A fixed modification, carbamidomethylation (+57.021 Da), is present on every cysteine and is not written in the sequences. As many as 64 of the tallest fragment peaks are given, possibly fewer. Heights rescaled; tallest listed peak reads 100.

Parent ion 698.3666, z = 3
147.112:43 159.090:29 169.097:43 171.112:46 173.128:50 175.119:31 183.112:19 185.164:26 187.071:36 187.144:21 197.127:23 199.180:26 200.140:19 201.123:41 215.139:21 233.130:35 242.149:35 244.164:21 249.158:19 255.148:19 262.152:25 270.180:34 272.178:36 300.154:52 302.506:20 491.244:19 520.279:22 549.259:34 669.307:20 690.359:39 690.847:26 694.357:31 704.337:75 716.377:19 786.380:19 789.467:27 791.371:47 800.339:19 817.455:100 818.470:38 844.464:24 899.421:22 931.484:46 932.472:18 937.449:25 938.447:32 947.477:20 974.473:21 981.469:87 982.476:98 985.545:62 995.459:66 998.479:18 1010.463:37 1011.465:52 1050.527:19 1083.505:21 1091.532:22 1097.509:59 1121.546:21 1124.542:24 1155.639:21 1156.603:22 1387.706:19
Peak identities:
y1: 147.11
int. AIG: 242.15
a2: 249.16
int. LGV: 270.18
y6: 704.34
y7: 791.37
b7: 817.46
b9: 985.55
y9: 995.46
b11: 1155.64
Best candidate: YIRDLGVPAIGFSPMNNTK [fairly confident, 90%]
PTMs: none
Monoisotopic mass: 2092.0775 Da
Bond coverage: 7 of 18
Protein match: N-acyl-aliphatic-L-amino acid amidohydrolase (A0A7M7R4K2)
Residues the ladder does not order: Y1-V7, P8-A9, P14-T18

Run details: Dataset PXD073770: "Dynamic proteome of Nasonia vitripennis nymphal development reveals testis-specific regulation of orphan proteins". Origin (species): Nasonia vitripennis. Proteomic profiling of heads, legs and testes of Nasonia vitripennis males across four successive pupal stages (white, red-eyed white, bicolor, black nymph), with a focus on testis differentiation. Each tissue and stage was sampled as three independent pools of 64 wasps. Cleaved with trypsin. Note that the instrument was Q Exactive HF.